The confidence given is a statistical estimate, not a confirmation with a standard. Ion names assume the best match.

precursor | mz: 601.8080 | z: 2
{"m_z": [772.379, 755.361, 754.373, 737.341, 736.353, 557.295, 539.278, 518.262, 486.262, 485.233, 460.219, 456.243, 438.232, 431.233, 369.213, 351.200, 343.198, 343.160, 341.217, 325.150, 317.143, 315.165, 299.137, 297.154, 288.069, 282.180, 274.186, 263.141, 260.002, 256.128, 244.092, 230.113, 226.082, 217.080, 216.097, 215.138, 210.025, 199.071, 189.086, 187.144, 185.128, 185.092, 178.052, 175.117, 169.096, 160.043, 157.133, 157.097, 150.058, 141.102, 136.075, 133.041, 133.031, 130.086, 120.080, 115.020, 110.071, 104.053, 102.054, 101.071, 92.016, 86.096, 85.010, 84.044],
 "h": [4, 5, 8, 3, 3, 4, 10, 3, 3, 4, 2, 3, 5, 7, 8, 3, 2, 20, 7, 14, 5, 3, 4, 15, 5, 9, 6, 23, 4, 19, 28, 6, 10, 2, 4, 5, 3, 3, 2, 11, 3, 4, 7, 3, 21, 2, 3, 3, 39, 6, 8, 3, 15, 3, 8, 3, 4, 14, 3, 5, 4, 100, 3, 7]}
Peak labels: y1 150.058, y2 263.141, y4 431.233, y5 518.262, b2 244.092, b3 343.160, b4 456.243, b5 557.295, b7 772.379, b2-18 226.082, b3-18 325.150, b4-18 438.232, b5-18 539.278, b7-18 754.373, b7-17 755.361, a1 102.054, a2 216.097, a3 315.165, int. PA-28 141.102, int. SP-28 157.097, int. AI-28 157.133, int. PA 169.096, int. SP 185.092, int. AI 185.128, int. LT-28 187.144, int. LT 215.138, int. TQ 230.113, int. SPA 256.128, int. PAI 282.180, int. TQS-18 299.137, int. TQS 317.143, int. LTQ 343.198, int. SPAI 369.213, imm(E-18) 84.044, imm(L/I) 86.096, imm(Q) 101.071, imm(M) 104.053
Top hit: ENVLTQSPAIM
Confidence in the match: high
Calculated mass: 1201.6013 Da
Share of listed intensity explained: 77%
Bonds covered: 8 of 10
Specificity: one end was not made by the enzyme
Residues the ladder does not order: E1-N2, P8-A9

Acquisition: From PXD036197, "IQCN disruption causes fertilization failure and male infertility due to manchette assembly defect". The sample was obtained from Mus musculus. Sample conditions: strain: C57BL/6J; material: testis; time: 8 weeks of age; extract: calmodulin immunoprecipitation eluate. Cleavage enzyme: trypsin. Acquired on Q Exactive HF. The software merged each recognised isotope cluster into one peak at charge 1.